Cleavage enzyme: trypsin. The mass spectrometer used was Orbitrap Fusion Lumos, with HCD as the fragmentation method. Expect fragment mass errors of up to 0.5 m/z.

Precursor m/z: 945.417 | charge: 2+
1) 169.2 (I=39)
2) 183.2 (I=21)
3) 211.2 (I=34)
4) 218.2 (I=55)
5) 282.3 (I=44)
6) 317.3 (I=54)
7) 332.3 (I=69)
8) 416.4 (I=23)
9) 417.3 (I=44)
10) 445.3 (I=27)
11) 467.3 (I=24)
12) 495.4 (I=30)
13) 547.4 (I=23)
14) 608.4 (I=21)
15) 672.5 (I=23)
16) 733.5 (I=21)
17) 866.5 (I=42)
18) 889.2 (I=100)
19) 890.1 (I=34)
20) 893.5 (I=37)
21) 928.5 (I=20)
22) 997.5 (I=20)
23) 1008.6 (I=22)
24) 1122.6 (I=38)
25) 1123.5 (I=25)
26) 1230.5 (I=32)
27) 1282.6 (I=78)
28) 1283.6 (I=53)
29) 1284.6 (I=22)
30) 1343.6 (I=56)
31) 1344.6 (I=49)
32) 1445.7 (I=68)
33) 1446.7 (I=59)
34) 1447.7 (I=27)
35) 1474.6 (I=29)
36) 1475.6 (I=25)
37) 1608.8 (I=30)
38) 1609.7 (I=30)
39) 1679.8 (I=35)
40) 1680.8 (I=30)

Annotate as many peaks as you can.
218.2 y2 +AK; 317.3 y3 +V; 416.4 y4 +V; 547.4 y5 +M; 733.5 y7 +GE; 893.5 y8 +C[Carbamidomethyl]; 1008.6 y9 +D; 1122.6 y10 +N; 1282.6 y11 +C[Carbamidomethyl]; 1445.7 y12 +Y; 1608.8 y13 +Y; 1679.8 y14 +A; 889.2 y15²⁺ +P; 211.2 b2 +IP; 282.3 b3 +A; 445.3 b4 +Y; 608.4 b5 +Y; 997.5 b8 +C[Carbamidomethyl]ND; 1343.6 b11 +C[Carbamidomethyl]GE; 1474.6 b12 +M; 183.2 a2; 417.3 a4; 1123.5 y10 iso1; 1283.6 y11 iso1; 1344.6 b11 iso1; 1446.7 y12 iso1; 1475.6 b12 iso1; 1609.7 y13 iso1; 1680.8 y14 iso1

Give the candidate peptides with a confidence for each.
IPAYYC[Carbamidomethyl]NDC[Carbamidomethyl]GEMVVAK
Probability correct: 99%
Other contenders: none found

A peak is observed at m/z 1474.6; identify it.
The peak at m/z 1474.6 is the ion b12, which here means the first 12 residues (IPAYYCNDCGEM), charge 1+.

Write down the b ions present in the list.
b2, b3, b4, b5, b8, b11 and b12.

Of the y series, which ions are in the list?
y2, y3, y4, y5, y7, y8, y9, y10, y11, y12, y13, y14 and y15.